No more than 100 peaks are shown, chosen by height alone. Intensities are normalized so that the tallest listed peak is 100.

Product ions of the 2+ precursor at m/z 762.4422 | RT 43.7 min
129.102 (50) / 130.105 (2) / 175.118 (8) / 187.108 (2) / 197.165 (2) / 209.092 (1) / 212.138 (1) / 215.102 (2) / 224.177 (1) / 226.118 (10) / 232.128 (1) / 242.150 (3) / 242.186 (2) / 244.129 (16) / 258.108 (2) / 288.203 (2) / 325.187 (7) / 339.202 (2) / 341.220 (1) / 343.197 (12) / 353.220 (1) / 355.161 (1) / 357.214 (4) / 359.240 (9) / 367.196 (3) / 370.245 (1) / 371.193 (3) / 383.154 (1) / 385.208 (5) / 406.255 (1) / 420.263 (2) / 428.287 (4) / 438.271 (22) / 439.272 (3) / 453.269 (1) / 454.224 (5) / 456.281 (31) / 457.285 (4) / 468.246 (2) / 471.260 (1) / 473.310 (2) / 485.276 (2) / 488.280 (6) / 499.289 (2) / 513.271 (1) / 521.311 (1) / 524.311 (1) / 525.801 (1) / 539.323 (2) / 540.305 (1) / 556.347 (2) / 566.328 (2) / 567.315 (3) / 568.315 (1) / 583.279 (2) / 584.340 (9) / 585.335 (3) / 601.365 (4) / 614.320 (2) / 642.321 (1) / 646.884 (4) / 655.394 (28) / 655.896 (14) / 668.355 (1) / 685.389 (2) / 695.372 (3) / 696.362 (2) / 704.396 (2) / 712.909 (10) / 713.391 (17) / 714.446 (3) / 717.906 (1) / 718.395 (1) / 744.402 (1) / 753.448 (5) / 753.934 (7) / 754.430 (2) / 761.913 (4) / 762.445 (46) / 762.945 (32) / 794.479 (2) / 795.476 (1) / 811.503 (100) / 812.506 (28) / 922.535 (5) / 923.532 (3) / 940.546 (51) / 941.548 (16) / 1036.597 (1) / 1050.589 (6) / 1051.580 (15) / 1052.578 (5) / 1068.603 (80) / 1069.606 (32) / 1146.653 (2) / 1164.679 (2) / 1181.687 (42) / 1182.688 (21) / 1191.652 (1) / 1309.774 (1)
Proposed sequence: VDKLQEPLLEALR [0.99]
Molecular formula: C68H118N18O21 | Calculated monoisotopic mass: 1522.8719 Da | Precursor mass error: -1.3 ppm | Share of listed intensity explained: 84% | Bonds covered: 12 of 12 | Neutral mass: 1522.870 Da
Ions assigned: y1 175.118, y2 288.203, y3 359.240, y4 488.280, y5 601.365, y6 714.446, y7 811.503, y7^2 406.255, y8 940.546, y9 1068.603, y10 1181.687, y11 1309.774, y11^2 655.394, y12^2 712.909, b2 215.102, b3 343.197, b4 456.281, b5 584.340, b9 1036.597, y4-NH3 471.260, y7-NH3 794.479, y8-H2O 922.535, y9-H2O 1050.589, y9-NH3 1051.580, y9-H2O^2 525.801, y11-NH3^2 646.884, y12-NH3^2 704.396, b3-H2O 325.187, b4-H2O 438.271, b5-H2O 566.328, b5-NH3 567.315, b6-H2O 695.372, b6-NH3 696.362, a2 187.108, a4 428.287, a5 556.347, prec-NH3^2 753.934, prec^2 762.445, internal LQ 242.150, internal KL 242.186, internal DK 244.129, internal QE 258.108, internal QEP 355.161, internal DKL 357.214, internal KLQ 370.245, internal LQE 371.193, internal EPLL 453.269, internal LQEP 468.246, internal KLQE 499.289, b4-H2O 13C 439.272, b4 13C 457.285, b5-NH3 13C 568.315, y11^2 13C 655.896, prec-NH3^2 13C 754.430, prec^2 13C 762.945, y7-NH3 13C 795.476, y7 13C 812.506, y8-H2O 13C 923.532, y8 13C 941.548, y9-NH3 13C 1052.578, y9 13C 1069.606, y10 13C 1182.688

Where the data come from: Sample conditions: run type: standard. Peptides were fragmented with HCD. The peptides are synthetic standards.